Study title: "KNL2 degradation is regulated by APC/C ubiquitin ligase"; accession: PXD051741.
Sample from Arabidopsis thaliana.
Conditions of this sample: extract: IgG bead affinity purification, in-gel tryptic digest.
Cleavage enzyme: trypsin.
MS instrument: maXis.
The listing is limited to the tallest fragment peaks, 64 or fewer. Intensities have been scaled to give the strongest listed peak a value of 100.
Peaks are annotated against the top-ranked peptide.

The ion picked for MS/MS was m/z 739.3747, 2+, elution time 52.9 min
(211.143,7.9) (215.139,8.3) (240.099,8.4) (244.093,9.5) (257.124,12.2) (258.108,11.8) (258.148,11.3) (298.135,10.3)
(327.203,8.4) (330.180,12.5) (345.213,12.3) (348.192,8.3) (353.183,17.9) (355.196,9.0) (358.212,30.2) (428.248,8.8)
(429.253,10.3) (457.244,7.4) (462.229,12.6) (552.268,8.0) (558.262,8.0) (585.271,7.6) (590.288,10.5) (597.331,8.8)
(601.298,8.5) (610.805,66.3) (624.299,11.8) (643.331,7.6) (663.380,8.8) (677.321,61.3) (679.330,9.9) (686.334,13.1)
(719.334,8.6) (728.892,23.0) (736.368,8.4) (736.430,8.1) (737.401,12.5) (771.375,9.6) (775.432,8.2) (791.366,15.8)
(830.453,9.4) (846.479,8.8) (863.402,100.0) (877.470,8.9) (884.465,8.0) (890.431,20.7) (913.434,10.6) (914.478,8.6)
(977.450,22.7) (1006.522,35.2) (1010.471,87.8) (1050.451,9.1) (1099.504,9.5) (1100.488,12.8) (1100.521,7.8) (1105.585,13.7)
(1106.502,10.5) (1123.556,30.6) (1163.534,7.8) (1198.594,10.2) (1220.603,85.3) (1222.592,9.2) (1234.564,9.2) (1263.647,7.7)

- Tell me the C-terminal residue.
  Arginine, symbol R.

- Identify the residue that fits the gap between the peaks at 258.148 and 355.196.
  Taking the difference yields 97.048, in agreement with proline (P), residue mass 97.053.

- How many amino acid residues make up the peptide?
  It has 13 residues.

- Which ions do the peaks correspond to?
  462.229 (y4), 590.288 (y5), 677.321 (y6), 863.402 (y7), 1010.471 (y8), 1123.556 (y9), 1220.603 (y10), 610.805 (y10²⁺), 258.148 (b3), 355.196 (b4), 597.331 (b6-H2O), 1198.594 (b11-H2O), 327.203 (a4), 211.143 (int. IP), 240.099 (int. QE-H2O), 258.108 (int. QE), 358.212 (int. PLF)

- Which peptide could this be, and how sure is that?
  GSIPLFWSQEASR (confident)